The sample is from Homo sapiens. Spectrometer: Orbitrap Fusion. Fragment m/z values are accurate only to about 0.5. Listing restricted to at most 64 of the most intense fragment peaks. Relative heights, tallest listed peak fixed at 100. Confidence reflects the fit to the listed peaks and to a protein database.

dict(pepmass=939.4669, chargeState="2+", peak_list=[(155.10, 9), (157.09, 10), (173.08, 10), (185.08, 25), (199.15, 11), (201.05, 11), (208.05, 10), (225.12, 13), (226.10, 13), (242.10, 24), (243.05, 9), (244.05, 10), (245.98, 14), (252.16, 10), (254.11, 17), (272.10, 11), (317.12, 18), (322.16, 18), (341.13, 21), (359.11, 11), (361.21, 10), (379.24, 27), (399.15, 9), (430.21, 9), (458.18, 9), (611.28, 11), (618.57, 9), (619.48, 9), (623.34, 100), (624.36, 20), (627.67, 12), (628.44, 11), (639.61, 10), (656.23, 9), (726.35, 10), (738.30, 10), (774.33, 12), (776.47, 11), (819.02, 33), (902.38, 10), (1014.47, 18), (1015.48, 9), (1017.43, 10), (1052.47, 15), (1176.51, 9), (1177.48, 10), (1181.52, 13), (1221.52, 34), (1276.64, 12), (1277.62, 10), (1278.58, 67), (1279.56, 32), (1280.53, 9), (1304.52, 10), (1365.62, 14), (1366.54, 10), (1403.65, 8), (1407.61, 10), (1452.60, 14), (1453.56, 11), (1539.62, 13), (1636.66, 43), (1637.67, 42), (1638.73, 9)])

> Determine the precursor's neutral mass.
M = (m/z − 1.00728) × 2 = 1876.919 Da.

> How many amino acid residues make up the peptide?
Peptide length = 17 residues.

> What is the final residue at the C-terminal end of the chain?
R = arginine.

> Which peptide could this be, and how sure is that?
LQPSSSPENSLDPFPPR[+10.0083]
Conf.: high, 99%

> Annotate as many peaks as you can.
185.08 -> y1 +R[+10.0083], 379.24 -> y3 +PP, 623.34 -> y5 +PF, 738.30 -> y6 +D, 1052.47 -> y9 +NSL, 1181.52 -> y10 +E, 1278.58 -> y11 +P, 1365.62 -> y12 +S, 1452.60 -> y13 +S, 1539.62 -> y14 +S, 1636.66 -> y15 +P, 819.02 -> y15++, 242.10 -> b2 +LQ, 361.21 -> y3-H2O, 225.12 -> b2-NH3, 322.16 -> b3-NH3, 624.36 -> y5 iso1, 1279.56 -> y11 iso1, 1366.54 -> y12 iso1, 1453.56 -> y13 iso1, 1637.67 -> y15 iso1

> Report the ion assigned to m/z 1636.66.
m/z 1636.66 is assigned as y15, that is, the last 15 residues (PSSSPENSLDPFPPR), charge 1+.

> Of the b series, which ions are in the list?
b2.